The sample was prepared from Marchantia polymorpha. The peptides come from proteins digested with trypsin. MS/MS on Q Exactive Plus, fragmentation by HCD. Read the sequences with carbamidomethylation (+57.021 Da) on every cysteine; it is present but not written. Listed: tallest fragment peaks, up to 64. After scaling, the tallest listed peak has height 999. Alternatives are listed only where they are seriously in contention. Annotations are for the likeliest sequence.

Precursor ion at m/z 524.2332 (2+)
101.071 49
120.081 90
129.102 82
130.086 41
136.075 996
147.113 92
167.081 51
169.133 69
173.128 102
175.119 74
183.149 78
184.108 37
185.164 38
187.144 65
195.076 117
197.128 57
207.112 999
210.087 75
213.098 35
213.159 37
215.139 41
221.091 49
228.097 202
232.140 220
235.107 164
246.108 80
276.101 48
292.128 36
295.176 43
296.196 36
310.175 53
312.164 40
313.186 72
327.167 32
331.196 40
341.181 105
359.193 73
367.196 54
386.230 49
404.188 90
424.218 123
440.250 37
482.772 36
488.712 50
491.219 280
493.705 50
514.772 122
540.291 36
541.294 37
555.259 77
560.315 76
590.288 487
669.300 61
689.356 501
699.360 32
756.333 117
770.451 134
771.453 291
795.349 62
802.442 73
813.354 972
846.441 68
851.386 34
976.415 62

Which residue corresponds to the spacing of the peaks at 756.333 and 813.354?
The interval measures 57.021 and matches glycine (G), residue mass 57.021.

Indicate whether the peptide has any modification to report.
Negative.

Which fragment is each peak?
129.102 (y_1-H2O); 130.086 (y_1-NH3); 136.075 (Imm-Y); 147.113 (y_1); 207.112 (a_2); 221.091 (internal YG); 235.107 (b_2); 292.128 (b_3); 310.175 (y_2); 367.196 (y_3); 424.218 (y_4); 488.712 (y_9 2+); 555.259 (y_5); 669.300 (y_6); 756.333 (y_7); 795.349 (y_8-H2O); 813.354 (y_8); 976.415 (y_9)

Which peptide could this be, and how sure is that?
AYGSNMGGYK, probability 0.99

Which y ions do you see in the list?
y1, y2, y3, y4, y5, y6, y7, y8 and y9.